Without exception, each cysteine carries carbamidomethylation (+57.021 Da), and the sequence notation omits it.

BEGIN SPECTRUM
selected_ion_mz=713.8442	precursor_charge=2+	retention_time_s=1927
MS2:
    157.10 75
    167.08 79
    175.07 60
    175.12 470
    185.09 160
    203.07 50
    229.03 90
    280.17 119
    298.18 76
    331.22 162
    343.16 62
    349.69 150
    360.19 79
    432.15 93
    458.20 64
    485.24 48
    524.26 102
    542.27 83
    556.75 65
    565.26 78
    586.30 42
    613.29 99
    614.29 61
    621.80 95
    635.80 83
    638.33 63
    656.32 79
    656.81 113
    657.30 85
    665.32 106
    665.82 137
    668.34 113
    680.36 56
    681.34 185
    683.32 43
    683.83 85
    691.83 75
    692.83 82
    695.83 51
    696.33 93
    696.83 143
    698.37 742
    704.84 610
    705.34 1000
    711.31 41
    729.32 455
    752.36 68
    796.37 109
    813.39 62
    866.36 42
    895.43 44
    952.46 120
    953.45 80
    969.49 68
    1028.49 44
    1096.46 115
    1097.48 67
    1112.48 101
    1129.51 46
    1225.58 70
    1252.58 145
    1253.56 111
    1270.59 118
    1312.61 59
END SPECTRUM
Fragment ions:
705.34	parent-NH3++
698.37	y5
704.84	parent-H2O++
175.12	y1
729.32	b7
681.34	y5-NH3
331.22	y2
185.09	b2
1252.58	b11
665.82	y11++ M+1
952.46	y8-NH3
280.17	b3-H2O
1096.46	b10
656.81	y11-NH3++
796.37	y6-NH3
665.32	y11++
524.26	internal HTER
1112.48	y9-NH3
613.29	y10-NH3++
621.80	y10++
432.15	internal CGVD
167.08	b2-H2O
565.26	y9++
298.18	b3
157.10	a2
1225.58	y10-NH3
969.49	y8
556.75	y9-NH3++
458.20	b4
813.39	y6
614.29	b6
1312.61	y11-NH3
680.36	y5-H2O
485.24	y8++
1129.51	y9
895.43	y7-NH3
586.30	a6
711.31	b7-H2O
Ranking:
- PSLCGVDHTERR | confident
Chemical formula: C57H95N21O20S | Calculated monoisotopic mass: 1425.6783 Da | Share of listed intensity explained: 75% | Bond coverage: 8 of 11 | Neutral mass: 1425.674 Da | Residues the ladder does not order: G5-V6, H8-E10

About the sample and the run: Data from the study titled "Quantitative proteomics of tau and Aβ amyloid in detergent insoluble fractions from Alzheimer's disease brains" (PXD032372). The sample derives from Homo sapiens. The sample: material: frontal cortex; clinical group: Alzheimer's disease. The protease here was trypsin. The mass spectrometer used was Orbitrap Eclipse, with HCD as the fragmentation method.